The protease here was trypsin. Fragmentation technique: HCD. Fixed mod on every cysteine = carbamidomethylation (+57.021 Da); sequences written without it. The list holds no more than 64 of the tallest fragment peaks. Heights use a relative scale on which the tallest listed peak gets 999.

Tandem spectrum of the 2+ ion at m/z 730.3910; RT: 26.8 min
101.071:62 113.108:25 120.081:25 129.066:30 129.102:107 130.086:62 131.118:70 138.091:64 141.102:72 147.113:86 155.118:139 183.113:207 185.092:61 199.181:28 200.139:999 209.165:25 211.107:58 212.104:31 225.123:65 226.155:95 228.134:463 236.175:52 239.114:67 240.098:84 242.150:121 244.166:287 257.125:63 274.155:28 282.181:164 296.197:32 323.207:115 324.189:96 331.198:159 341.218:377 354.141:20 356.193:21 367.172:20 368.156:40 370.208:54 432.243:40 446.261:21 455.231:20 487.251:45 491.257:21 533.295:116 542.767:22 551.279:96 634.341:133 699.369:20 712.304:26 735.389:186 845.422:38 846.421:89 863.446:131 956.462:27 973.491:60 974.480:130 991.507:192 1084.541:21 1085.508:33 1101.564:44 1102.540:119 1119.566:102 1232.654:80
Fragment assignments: 147.113 = y1 +K, 244.166 = y2 +P, 331.198 = y3 +S, 432.243 = y4 +T, 533.295 = y5 +T, 634.341 = y6 +T, 735.389 = y7 +T, 863.446 = y8 +Q, 991.507 = y9 +Q, 1119.566 = y10 +Q, 1232.654 = y11 +L, 228.134 = b2 +NL, 341.218 = b3 +L, 129.102 = y1-H2O, 130.086 = y1-NH3, 226.155 = y2-H2O, 846.421 = y8-NH3, 973.491 = y9-H2O, 974.480 = y9-NH3, 487.251 = y9-H2O(2+), 1101.564 = y10-H2O, 1102.540 = y10-NH3, 551.279 = y10-H2O(2+), 211.107 = b2-NH3, 323.207 = b3-H2O, 324.189 = b3-NH3, 200.139 = a2, 185.092 = internal SP, 242.150 = internal LQ, 257.125 = internal QQ, 370.208 = internal LQQ, 101.071 = imm Q
Hits:
1. NLLQQQTTTTSPK (prob. 99%)
Precursor error: -0.3 ppm
Intensity explained: 76%
Bonds covered: 11 of 12
Cleavage: one end was not made by the enzyme
Order not fixed by the main ion series: N1-L2